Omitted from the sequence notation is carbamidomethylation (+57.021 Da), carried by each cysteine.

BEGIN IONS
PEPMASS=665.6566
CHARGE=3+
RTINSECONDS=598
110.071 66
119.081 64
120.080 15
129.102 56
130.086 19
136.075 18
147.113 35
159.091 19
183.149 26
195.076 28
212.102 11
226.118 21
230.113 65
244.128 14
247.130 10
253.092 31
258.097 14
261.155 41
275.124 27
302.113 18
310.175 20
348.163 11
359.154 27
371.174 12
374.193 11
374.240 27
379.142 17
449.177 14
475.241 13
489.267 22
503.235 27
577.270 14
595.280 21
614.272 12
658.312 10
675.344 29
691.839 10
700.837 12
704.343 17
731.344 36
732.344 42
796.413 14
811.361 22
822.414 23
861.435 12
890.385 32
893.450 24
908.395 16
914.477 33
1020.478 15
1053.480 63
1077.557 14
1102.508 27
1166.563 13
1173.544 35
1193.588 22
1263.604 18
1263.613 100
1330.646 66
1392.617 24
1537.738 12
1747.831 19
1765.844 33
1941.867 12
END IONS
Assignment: TQEVHHPICAFWDLNK
Match probability: 99%
Modified residues: only the fixed ones | Monoisotopic mass: 1993.9469 Da | Mass error: +0.6 ppm | Bonds covered: 14 of 15
Annotated peaks: 147.11 (y1) | 261.16 (y2) | 374.24 (y3) | 489.27 (y4) | 675.34 (y5) | 822.41 (y6) | 893.45 (y7) | 1053.48 (y8) | 1166.56 (y9) | 1263.61 (y10) | 700.84 (y11^2) | 1537.74 (y12) | 1765.84 (y14) | 230.11 (b2) | 359.15 (b3) | 595.28 (b5) | 732.34 (b6) | 1102.51 (b9) | 1173.54 (b10) | 811.36 (b13^2) | 129.10 (y1-H2O) | 130.09 (y1-NH3) | 244.13 (y2-NH3) | 658.31 (y5-NH3) | 691.84 (y11-H2O^2) | 1747.83 (y14-H2O) | 212.10 (b2-H2O) | 577.27 (b5-H2O) | 704.34 (a6) | 247.13 (internal HH-CO) | 275.12 (internal HH) | 302.11 (internal WD) | 371.17 (internal PIC) | 374.19 (internal VHH) | 379.14 (internal CAF) | 449.18 (internal FWD) | 503.24 (internal EVHH) | 110.07 (imm. H) | 120.08 (imm. F) | 159.09 (imm. W)

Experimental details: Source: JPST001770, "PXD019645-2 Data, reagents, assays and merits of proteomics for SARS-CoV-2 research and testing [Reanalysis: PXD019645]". Digested with trypsin. MS/MS acquired on Orbitrap Fusion Lumos.